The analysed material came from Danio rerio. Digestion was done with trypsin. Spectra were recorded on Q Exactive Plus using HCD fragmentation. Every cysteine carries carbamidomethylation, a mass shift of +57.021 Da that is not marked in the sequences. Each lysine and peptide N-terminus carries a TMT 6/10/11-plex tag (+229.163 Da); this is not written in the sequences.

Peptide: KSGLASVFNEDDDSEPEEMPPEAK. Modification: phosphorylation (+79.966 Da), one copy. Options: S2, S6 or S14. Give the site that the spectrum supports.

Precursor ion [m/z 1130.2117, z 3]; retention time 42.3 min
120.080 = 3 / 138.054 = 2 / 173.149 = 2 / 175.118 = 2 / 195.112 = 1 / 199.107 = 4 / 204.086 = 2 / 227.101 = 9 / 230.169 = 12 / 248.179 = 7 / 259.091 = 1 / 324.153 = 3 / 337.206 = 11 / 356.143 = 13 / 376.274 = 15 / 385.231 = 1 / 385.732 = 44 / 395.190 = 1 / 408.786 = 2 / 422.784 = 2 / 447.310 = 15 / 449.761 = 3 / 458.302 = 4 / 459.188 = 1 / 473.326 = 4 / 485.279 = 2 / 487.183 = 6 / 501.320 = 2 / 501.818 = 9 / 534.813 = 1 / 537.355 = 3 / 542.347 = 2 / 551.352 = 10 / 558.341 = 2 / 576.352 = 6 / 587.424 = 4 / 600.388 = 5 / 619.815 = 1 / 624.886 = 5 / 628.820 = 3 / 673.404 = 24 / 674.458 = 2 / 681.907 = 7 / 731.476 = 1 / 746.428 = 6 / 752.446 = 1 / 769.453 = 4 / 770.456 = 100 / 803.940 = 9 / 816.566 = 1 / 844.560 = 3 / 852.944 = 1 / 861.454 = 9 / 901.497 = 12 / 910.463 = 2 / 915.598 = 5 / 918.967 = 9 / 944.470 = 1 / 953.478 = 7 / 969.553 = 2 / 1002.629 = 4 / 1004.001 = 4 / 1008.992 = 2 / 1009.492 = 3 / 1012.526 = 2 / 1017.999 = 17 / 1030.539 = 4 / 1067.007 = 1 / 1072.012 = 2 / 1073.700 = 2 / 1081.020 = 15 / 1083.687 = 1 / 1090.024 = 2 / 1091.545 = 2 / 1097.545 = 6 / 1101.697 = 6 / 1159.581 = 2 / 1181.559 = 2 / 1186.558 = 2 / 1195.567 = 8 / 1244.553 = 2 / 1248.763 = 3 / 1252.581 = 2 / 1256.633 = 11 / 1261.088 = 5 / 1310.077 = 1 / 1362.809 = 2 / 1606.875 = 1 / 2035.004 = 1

Ion evidence (b6²⁺ at 501.818, b7²⁺ at 551.352 and b11²⁺ at 803.940) fits S14, not S6. Modification at S14 explains b6²⁺ at 501.818, b7²⁺ at 551.352 and b11²⁺ at 803.940; modification at S2 does not. S14 is the site: KSGLASVFNEDDDS[Phospho]EPEEMPPEAK.

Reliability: very strong
Ion assignments: 376.274 y1 +K, 447.310 y2 +A, 576.352 y3 +E, 673.404 y4 +P, 337.206 y4²⁺, 770.456 y5 +P, 385.732 y5²⁺, 901.497 y6 +M, 1030.539 y7 +E, 1159.581 y8 +E, 1256.633 y9 +P, 628.820 y9²⁺, 587.424 b1 +K, 674.458 b2 +S, 731.476 b3 +G, 844.560 b4 +L, 422.784 b4²⁺, 915.598 b5 +A, 458.302 b5²⁺, 1002.629 b6 +S, 501.818 b6²⁺, 1101.697 b7 +V, 551.352 b7²⁺, 1248.763 b8 +F, 624.886 b8²⁺, 1362.809 b9 +N, 681.907 b9²⁺, 746.428 b10²⁺ +E, 1606.875 b11 +D, 803.940 b11²⁺, 861.454 b12²⁺ +D, 918.967 b13²⁺ +D, 1244.553 b18²⁺, 1310.077 b19²⁺ +M, 558.341 y3-H2O, 752.446 y5-H2O, 1012.526 y7-H2O, 619.815 y9-H2O²⁺, 1083.687 b7-H2O, 542.347 b7-H2O²⁺, 852.944 b12-NH3²⁺, 953.478 b14-H3PO4²⁺, 2035.004 b15-H3PO4, 1017.999 b15-H3PO4²⁺, 1195.567 b18-H3PO4²⁺, 1261.088 b19-H3PO4²⁺, 816.566 a4, 1073.700 a7, 1097.545 parent-H3PO4³⁺, 195.112 internal PP, 199.107 internal EP-CO, 227.101 internal EP, 259.091 internal EE, 324.153 internal PPE, 356.143 internal EPE, 395.190 internal PPEA, 487.183 internal PEEM, 120.080 Imm-F, 230.169 whole tag